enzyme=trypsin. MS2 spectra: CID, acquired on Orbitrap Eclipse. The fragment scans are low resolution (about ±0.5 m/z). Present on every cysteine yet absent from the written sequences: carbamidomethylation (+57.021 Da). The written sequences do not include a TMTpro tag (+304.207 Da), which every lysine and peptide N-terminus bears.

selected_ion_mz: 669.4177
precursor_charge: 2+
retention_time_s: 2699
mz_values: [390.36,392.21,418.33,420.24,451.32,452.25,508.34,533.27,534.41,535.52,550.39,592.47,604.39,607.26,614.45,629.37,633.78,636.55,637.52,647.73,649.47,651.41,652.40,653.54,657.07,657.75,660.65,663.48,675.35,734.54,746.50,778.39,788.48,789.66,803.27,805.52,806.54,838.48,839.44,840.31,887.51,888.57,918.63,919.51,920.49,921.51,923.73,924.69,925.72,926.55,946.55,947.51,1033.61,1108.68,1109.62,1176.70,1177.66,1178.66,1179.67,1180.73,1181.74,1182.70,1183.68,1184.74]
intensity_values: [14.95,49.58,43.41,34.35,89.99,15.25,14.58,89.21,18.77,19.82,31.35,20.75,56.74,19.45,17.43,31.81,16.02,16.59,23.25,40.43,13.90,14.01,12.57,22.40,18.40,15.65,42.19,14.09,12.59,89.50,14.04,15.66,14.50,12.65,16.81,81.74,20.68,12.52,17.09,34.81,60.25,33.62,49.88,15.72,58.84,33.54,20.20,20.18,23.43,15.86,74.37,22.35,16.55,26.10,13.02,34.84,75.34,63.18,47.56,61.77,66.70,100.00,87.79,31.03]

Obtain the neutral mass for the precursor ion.
First m/z − 1.00728, then × 2: 1336.821 Da.

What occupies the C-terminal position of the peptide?
Lysine (K).

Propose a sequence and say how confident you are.
IDAPSVK 99%

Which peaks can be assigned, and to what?
ion	m/z
y1	451.32
y4	734.54
b2	533.27
y5	805.52
b6	887.51
y6	920.49
b3	604.39
b1	418.33
precursor-H2O++	660.65
b6 isotope	888.57
y6 isotope	921.51
y2	550.39
y3	637.52
y5 isotope	806.54
b2 isotope	534.41
y1 isotope	452.25
a1	390.36
b5	788.48